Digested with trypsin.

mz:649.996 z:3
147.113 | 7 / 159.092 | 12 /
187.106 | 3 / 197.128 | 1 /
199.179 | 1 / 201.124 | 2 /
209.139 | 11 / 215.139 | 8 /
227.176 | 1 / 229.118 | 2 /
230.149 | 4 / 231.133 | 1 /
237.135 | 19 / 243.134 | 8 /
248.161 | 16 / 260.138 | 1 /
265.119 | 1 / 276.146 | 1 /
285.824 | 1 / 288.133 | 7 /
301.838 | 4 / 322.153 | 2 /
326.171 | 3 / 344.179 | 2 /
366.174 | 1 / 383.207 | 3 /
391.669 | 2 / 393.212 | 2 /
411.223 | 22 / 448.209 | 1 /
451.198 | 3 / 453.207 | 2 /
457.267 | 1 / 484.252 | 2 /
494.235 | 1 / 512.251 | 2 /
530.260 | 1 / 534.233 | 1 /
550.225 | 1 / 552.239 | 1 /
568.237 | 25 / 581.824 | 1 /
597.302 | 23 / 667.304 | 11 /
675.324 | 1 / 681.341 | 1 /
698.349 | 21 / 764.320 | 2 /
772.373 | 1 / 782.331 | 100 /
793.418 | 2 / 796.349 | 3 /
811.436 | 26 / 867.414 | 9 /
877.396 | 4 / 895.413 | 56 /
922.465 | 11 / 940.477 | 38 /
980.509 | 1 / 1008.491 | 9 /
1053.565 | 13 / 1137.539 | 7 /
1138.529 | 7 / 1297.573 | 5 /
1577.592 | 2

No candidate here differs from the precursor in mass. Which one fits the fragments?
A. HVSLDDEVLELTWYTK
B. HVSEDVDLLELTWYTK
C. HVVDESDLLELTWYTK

Option B: HVSEDVDLLELTWYTK.

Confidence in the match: 99%
Ion assignments:
147.113 y1+
159.092 W immonium
187.106 internal VS
197.128 internal LT-H2O
199.179 internal LL-CO
201.124 internal DL-CO
209.139 a2+
215.139 internal LT
227.176 internal LL
229.118 internal DL
230.149 y2-H2O+
231.133 y2-NH3+
237.135 b2+
243.134 internal LE
248.161 y2+
260.138 internal TW-CO
265.119 internal YT
288.133 internal TW
326.171 internal ELT-H2O
344.179 internal ELT
391.669 b7++
393.212 y3-H2O+
411.223 y3+
448.209 b8++
451.198 internal TWY
453.207 b4+
457.267 internal LELT
530.260 internal ELTW
550.225 b5-H2O+
568.237 b5+
597.302 y4+
667.304 b6+
698.349 y5+
764.320 b7-H2O+
782.331 b7+
793.418 y6-H2O+
811.436 y6+
877.396 b8-H2O+
895.413 b8+
922.465 y7-H2O+
940.477 y7+
980.509 a9+
1008.491 b9+
1053.565 y8+
1137.539 b10+